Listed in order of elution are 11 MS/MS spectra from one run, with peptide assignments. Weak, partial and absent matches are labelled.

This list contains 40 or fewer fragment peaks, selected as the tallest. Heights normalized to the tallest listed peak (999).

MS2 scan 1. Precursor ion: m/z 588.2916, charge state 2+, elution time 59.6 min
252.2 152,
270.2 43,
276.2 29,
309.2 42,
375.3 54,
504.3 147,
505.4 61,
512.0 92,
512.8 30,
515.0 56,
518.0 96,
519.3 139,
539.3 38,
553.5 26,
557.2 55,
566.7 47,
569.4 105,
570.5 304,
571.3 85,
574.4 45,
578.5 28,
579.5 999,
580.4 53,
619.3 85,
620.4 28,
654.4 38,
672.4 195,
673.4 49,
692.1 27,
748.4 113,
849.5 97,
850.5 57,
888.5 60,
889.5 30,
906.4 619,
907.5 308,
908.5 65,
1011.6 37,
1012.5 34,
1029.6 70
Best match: (fo)-LKGTEDEVEK
Assignment confidence: 0.85
Next best: something unlisted 0.15
PTMs: formylation on the N-terminus
Calculated mass: 1174.5717 Da
Bonds covered: 9 of 9
Residues the ladder does not order: none
Explained peaks:
252.2 152 b2-18,
270.2 43 b2,
276.2 29 y2,
309.2 42 b3-18,
375.3 54 y3,
504.3 147 y4,
505.4 61 y4 M+1,
512.0 92 none,
512.8 30 none,
515.0 56 none,
518.0 96 y9^2,
519.3 139 none,
539.3 38 b5-18,
553.5 26 none,
557.2 55 b5,
566.7 47 none,
569.4 105 none,
570.5 304 none,
571.3 85 none,
574.4 45 none,
578.5 28 none,
579.5 999 prec-18^2,
580.4 53 none,
619.3 85 y5,
620.4 28 y5 M+1,
654.4 38 b6-18,
672.4 195 b6,
673.4 49 b6 M+1,
692.1 27 none,
748.4 113 y6,
849.5 97 y7,
850.5 57 y7 M+1,
888.5 60 y8-18,
889.5 30 y8-18 M+1,
906.4 619 y8,
907.5 308 y8 M+1,
908.5 65 none,
1011.6 37 b9-18,
1012.5 34 none,
1029.6 70 b9

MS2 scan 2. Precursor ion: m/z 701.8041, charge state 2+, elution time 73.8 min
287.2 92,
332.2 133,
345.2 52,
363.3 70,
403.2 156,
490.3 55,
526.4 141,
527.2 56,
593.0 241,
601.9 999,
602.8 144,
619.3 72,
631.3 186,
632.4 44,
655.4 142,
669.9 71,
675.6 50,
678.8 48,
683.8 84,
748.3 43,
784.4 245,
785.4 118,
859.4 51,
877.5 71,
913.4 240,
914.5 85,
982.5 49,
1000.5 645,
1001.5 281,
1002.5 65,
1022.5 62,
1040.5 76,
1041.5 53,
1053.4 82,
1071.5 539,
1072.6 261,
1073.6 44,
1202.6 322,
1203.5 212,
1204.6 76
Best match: SLMASEEEYS(fo)TK
Assignment confidence: 0.75
Next best: SLMASEEEYST(fo)K 0.15
The peaks do not settle the modification site.
Explained peaks (best match):
287.2 92 none,
332.2 133 b3,
345.2 52 y3-18,
363.3 70 y3,
403.2 156 b4,
490.3 55 b5,
526.4 141 y4,
527.2 56 y4 M+1,
593.0 241 y10-18^2,
601.9 999 y10^2,
602.8 144 none,
619.3 72 b6,
631.3 186 none,
632.4 44 none,
655.4 142 y5,
669.9 71 none,
675.6 50 none,
678.8 48 none,
683.8 84 none,
748.3 43 b7,
784.4 245 y6,
785.4 118 y6 M+1,
859.4 51 b8-18,
877.5 71 b8,
913.4 240 y7,
914.5 85 y7 M+1,
982.5 49 y8-18,
1000.5 645 y8,
1001.5 281 y8 M+1,
1002.5 65 none,
1022.5 62 b9-18,
1040.5 76 b9,
1041.5 53 b9 M+1,
1053.4 82 y9-18,
1071.5 539 y9,
1072.6 261 y9 M+1,
1073.6 44 none,
1202.6 322 y10,
1203.5 212 y10 M+1,
1204.6 76 none

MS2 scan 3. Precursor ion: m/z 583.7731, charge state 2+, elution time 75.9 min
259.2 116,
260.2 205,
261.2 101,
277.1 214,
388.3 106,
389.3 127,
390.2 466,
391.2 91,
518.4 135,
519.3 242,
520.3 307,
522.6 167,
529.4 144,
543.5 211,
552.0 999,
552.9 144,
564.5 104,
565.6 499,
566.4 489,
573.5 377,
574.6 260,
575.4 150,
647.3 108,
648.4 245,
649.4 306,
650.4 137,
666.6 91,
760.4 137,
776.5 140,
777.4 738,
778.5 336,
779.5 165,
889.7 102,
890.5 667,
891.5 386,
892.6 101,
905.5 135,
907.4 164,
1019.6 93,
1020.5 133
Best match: M(ox)ELQEMQ(deam)LK
Assignment confidence: 0.65
Next best: M(ox)ELQ(deam)EMQLK 0.10; M(ox)EIQ(deam)EMQLK 0.10; something unlisted 0.15
Explained peaks (best match):
259.2 116 b2-18,
260.2 205 y2,
261.2 101 none,
277.1 214 b2,
388.3 106 none,
389.3 127 y3 or y6^2,
390.2 466 b3,
391.2 91 b3 M+1,
518.4 135 b4,
519.3 242 none,
520.3 307 y4,
522.6 167 none,
529.4 144 none,
543.5 211 none,
552.0 999 none,
552.9 144 none,
564.5 104 none,
565.6 499 none,
566.4 489 none,
573.5 377 none,
574.6 260 none,
575.4 150 none,
647.3 108 b5,
648.4 245 none,
649.4 306 y5,
650.4 137 y5 M+1,
666.6 91 none,
760.4 137 y6-17 or b6-18,
776.5 140 none,
777.4 738 y6,
778.5 336 y6 M+1,
779.5 165 none,
889.7 102 none,
890.5 667 y7,
891.5 386 y7 M+1,
892.6 101 none,
905.5 135 none,
907.4 164 b7,
1019.6 93 y8,
1020.5 133 b8

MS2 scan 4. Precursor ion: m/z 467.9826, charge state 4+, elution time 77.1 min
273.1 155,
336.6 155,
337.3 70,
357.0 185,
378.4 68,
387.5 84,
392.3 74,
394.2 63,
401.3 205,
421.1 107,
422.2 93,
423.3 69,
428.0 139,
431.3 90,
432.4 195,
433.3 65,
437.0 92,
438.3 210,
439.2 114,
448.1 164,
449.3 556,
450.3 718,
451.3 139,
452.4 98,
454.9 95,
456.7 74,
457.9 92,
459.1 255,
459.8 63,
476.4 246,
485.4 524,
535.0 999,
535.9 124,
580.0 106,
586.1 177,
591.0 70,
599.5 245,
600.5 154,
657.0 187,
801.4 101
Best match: (fo)-LKGTEDEVEKYSESVK
Assignment confidence: 0.35
Next best: something unlisted 0.65
Explained peaks:
273.1 155 none,
336.6 155 none,
337.3 70 none,
357.0 185 y6^2 or y9^3,
378.4 68 none,
387.5 84 none,
392.3 74 none,
394.2 63 none,
401.3 205 b7^2,
421.1 107 none,
422.2 93 none,
423.3 69 none,
428.0 139 none,
431.3 90 none,
432.4 195 none,
433.3 65 none,
437.0 92 none,
438.3 210 none,
439.2 114 none,
448.1 164 none,
449.3 556 none,
450.3 718 none,
451.3 139 none,
452.4 98 none,
454.9 95 none,
456.7 74 none,
457.9 92 none,
459.1 255 none,
459.8 63 none,
476.4 246 none,
485.4 524 y8^2,
535.0 999 y9^2,
535.9 124 none,
580.0 106 none,
586.1 177 none,
591.0 70 none,
599.5 245 y10^2,
600.5 154 none,
657.0 187 y11^2,
801.4 101 b7

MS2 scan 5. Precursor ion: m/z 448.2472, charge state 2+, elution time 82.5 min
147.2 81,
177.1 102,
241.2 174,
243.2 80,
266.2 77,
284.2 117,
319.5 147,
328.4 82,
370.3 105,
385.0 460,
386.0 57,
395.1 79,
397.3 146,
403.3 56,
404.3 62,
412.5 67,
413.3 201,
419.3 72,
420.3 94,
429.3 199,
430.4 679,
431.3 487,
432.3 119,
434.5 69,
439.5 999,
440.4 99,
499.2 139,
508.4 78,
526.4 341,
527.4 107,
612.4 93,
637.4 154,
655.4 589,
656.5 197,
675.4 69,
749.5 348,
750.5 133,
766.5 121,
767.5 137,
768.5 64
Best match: (fo)-VLEELHK
Assignment confidence: 0.85
Next best: something unlisted 0.15
PTMs: formylation on the N-terminus
Calculated mass: 894.4811 Da
Bonds covered: 6 of 6
Residues the ladder does not order: none
Explained peaks:
147.2 81 y1,
177.1 102 none,
241.2 174 b2,
243.2 80 none,
266.2 77 y2-18,
284.2 117 y2,
319.5 147 none,
328.4 82 y5^2,
370.3 105 b3,
385.0 460 y6^2,
386.0 57 none,
395.1 79 none,
397.3 146 y3,
403.3 56 none,
404.3 62 none,
412.5 67 none,
413.3 201 none,
419.3 72 none,
420.3 94 none,
429.3 199 none,
430.4 679 none,
431.3 487 none,
432.3 119 none,
434.5 69 none,
439.5 999 prec-18^2,
440.4 99 none,
499.2 139 b4,
508.4 78 y4-18,
526.4 341 y4,
527.4 107 y4 M+1,
612.4 93 b5,
637.4 154 y5-18,
655.4 589 y5,
656.5 197 y5 M+1,
675.4 69 none,
749.5 348 b6,
750.5 133 none,
766.5 121 none,
767.5 137 none,
768.5 64 none

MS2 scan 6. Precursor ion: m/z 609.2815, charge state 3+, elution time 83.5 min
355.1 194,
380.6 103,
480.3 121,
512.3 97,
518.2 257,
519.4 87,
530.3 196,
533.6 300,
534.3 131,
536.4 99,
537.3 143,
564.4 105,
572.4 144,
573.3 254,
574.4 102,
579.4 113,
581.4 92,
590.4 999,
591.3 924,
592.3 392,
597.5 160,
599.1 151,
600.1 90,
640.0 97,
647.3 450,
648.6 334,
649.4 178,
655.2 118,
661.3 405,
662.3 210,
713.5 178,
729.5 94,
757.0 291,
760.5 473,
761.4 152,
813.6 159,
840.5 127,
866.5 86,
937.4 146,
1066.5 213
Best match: AELSEGKC(triox)AELEEELK
Assignment confidence: 0.85
Next best: something unlisted 0.15
PTMs: trioxidation on C8
Calculated mass: 1824.8299 Da
Bonds covered: 10 of 15
Residues the ladder does not order: A1-E2, G6-C8, E13-L15
Explained peaks:
355.1 194 none,
380.6 103 none,
480.3 121 none,
512.3 97 b5-18,
518.2 257 y4,
519.4 87 none,
530.3 196 b5,
533.6 300 b10^2,
534.3 131 none,
536.4 99 none,
537.3 143 none,
564.4 105 none,
572.4 144 none,
573.3 254 none,
574.4 102 none,
579.4 113 none,
581.4 92 b11-18^2,
590.4 999 b11^2,
591.3 924 none,
592.3 392 none,
597.5 160 none,
599.1 151 none,
600.1 90 none,
640.0 97 y11-18^2,
647.3 450 y5,
648.6 334 y11^2,
649.4 178 none,
655.2 118 none,
661.3 405 none,
662.3 210 none,
713.5 178 y12^2,
729.5 94 none,
757.0 291 y13^2,
760.5 473 y6,
761.4 152 y6 M+1,
813.6 159 y14^2,
840.5 127 b15^2,
866.5 86 b8,
937.4 146 b9,
1066.5 213 b10

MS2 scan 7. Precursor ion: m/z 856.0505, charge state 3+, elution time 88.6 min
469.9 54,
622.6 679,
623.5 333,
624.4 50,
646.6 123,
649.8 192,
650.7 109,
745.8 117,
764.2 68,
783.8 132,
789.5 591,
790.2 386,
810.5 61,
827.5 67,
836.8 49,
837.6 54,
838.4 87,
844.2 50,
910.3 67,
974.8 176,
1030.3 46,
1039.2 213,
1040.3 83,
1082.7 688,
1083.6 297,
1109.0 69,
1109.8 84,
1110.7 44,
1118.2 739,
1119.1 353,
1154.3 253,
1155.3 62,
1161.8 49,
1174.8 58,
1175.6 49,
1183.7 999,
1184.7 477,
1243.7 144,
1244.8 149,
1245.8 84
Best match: SLMASEEEYS(fo)TKEDKYEEEIK
Assignment confidence: 0.60
Next best: SLMASEEEYST(fo)KEDKYEEEIK 0.10; SLMASEEEYSTK(fo)EDKYEEEIK 0.05; something unlisted 0.25
The peaks do not settle the modification site.
Explained peaks (best match):
469.9 54 y7^2,
622.6 679 none,
623.5 333 none,
624.4 50 none,
646.6 123 none,
649.8 192 none,
650.7 109 none,
745.8 117 y18^3,
764.2 68 none,
783.8 132 none,
789.5 591 y19^3,
790.2 386 none,
810.5 61 y6,
827.5 67 none,
836.8 49 none,
837.6 54 none,
838.4 87 none,
844.2 50 none,
910.3 67 y14^2,
974.8 176 y15^2,
1030.3 46 none,
1039.2 213 y16^2,
1040.3 83 none,
1082.7 688 y17^2,
1083.6 297 none,
1109.0 69 y18-18^2,
1109.8 84 none,
1110.7 44 none,
1118.2 739 y18^2,
1119.1 353 none,
1154.3 253 b19^2,
1155.3 62 none,
1161.8 49 none,
1174.8 58 none,
1175.6 49 none,
1183.7 999 y19^2,
1184.7 477 none,
1243.7 144 none,
1244.8 149 none,
1245.8 84 none

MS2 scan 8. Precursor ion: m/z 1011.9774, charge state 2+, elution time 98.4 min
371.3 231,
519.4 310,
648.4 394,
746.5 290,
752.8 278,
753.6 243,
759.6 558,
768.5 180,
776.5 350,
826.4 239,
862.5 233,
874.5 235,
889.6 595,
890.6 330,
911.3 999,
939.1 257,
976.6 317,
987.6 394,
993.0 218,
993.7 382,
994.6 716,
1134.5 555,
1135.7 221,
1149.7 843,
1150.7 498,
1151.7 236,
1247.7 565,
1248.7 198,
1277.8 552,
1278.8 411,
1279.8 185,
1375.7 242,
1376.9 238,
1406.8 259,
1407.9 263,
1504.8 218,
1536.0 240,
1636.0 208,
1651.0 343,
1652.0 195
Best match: AMK(ac)DEEKMELQEMQLK
Assignment confidence: 0.45
Next best: AMK(ac)DEEKMEIQEMQLK 0.45
I/L variants: identical fragment masses.
Explained peaks (best match):
371.3 231 y3-17,
519.4 310 y4,
648.4 394 y5,
746.5 290 b6,
752.8 278 none,
753.6 243 none,
759.6 558 none,
768.5 180 y12^2,
776.5 350 y6,
826.4 239 y13^2,
862.5 233 none,
874.5 235 b7,
889.6 595 y7,
890.6 330 y7 M+1,
911.3 999 y14^2,
939.1 257 b15^2,
976.6 317 y15^2,
987.6 394 b8-18,
993.0 218 none,
993.7 382 none,
994.6 716 none,
1134.5 555 b9,
1135.7 221 b9 M+1,
1149.7 843 y9,
1150.7 498 y9 M+1,
1151.7 236 none,
1247.7 565 b10,
1248.7 198 b10 M+1,
1277.8 552 y10,
1278.8 411 y10 M+1,
1279.8 185 none,
1375.7 242 b11,
1376.9 238 b11 M+1,
1406.8 259 y11,
1407.9 263 y11 M+1,
1504.8 218 b12,
1536.0 240 y12,
1636.0 208 b13,
1651.0 343 y13,
1652.0 195 y13 M+1

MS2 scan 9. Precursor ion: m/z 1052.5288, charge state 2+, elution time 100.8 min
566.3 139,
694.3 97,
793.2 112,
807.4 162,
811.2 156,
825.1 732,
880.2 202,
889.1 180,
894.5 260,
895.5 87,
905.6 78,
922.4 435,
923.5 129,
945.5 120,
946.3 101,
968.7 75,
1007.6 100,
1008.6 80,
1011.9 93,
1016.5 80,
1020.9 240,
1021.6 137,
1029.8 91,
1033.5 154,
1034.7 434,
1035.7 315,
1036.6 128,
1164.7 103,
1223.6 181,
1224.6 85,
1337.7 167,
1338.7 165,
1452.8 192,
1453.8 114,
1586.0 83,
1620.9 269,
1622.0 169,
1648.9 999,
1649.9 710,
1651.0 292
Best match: LTLQPVDNSTIS(fo)LQM(ox)GTNK
Assignment confidence: 0.85
Next best: something unlisted 0.15
PTMs: formylation on S12 and oxidation on M15
Calculated mass: 2103.0518 Da
Bonds covered: 11 of 18
Residues the ladder does not order: L1-T2, P5-V6, T10-I11, M15-K19
Explained peaks:
566.3 139 y5,
694.3 97 y6,
793.2 112 none,
807.4 162 y7,
811.2 156 none,
825.1 732 y15^2,
880.2 202 y16-18^2,
889.1 180 y16^2,
894.5 260 none,
895.5 87 none,
905.6 78 y8-17,
922.4 435 y8,
923.5 129 y8 M+1,
945.5 120 y17^2,
946.3 101 none,
968.7 75 b9,
1007.6 100 none,
1008.6 80 none,
1011.9 93 none,
1016.5 80 none,
1020.9 240 none,
1021.6 137 none,
1029.8 91 none,
1033.5 154 none,
1034.7 434 none,
1035.7 315 none,
1036.6 128 none,
1164.7 103 b11-18,
1223.6 181 y11,
1224.6 85 y11 M+1,
1337.7 167 y12,
1338.7 165 y12 M+1,
1452.8 192 y13,
1453.8 114 y13 M+1,
1586.0 83 none,
1620.9 269 none,
1622.0 169 none,
1648.9 999 y15,
1649.9 710 y15 M+1,
1651.0 292 none

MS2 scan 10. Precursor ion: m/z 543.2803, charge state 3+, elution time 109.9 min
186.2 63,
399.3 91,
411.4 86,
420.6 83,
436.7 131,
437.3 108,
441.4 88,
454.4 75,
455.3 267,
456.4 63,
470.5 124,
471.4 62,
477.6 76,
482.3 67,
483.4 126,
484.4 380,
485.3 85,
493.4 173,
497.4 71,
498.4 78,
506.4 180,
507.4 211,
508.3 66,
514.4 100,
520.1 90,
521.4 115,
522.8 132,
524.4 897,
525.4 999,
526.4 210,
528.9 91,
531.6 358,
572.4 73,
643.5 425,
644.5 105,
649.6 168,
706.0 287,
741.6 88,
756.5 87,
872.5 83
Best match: no confident match

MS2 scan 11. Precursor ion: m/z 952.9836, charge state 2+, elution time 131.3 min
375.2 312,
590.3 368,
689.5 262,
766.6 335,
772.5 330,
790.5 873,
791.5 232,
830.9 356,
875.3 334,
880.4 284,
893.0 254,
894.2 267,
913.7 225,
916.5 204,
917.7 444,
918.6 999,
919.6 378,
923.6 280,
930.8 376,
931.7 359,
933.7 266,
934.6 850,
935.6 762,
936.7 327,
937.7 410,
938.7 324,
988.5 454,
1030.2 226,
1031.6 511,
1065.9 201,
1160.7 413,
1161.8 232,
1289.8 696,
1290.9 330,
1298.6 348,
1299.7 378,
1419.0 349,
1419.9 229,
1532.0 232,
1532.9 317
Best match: C(cam)AE(me)LEEELKTVTNNLK
Assignment confidence: 0.20
Next best: C(cam)AELEE(me)ELKTVTNNLK 0.05; C(cam)AELE(me)EELKTVTNNLK 0.05; C(cam)AELEEE(me)LKTVTNNLK 0.05; something unlisted 0.65
The peaks do not settle the modification site.
Explained peaks (best match):
375.2 312 b3,
590.3 368 none,
689.5 262 none,
766.6 335 none,
772.5 330 none,
790.5 873 none,
791.5 232 none,
830.9 356 none,
875.3 334 b7,
880.4 284 b15^2,
893.0 254 none,
894.2 267 none,
913.7 225 none,
916.5 204 none,
917.7 444 y8,
918.6 999 none,
919.6 378 none,
923.6 280 none,
930.8 376 none,
931.7 359 none,
933.7 266 none,
934.6 850 none,
935.6 762 none,
936.7 327 none,
937.7 410 none,
938.7 324 none,
988.5 454 b8,
1030.2 226 none,
1031.6 511 none,
1065.9 201 none,
1160.7 413 none,
1161.8 232 none,
1289.8 696 none,
1290.9 330 none,
1298.6 348 none,
1299.7 378 none,
1419.0 349 none,
1419.9 229 none,
1532.0 232 b13,
1532.9 317 none

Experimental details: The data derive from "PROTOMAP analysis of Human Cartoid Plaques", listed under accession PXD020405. Source organism: Homo sapiens. Recorded for this sample: material: carotid atherosclerotic plaque tissue; clinical group: carotid atherosclerosis; method: SDS-PAGE in-gel tryptic digest, label-free LC-MS/MS; fraction: gel band 14. The protein sample was treated with trypsin for digestion. The experiment used CID for fragmentation. Fragment masses are of low resolution, good to about 0.5 m/z.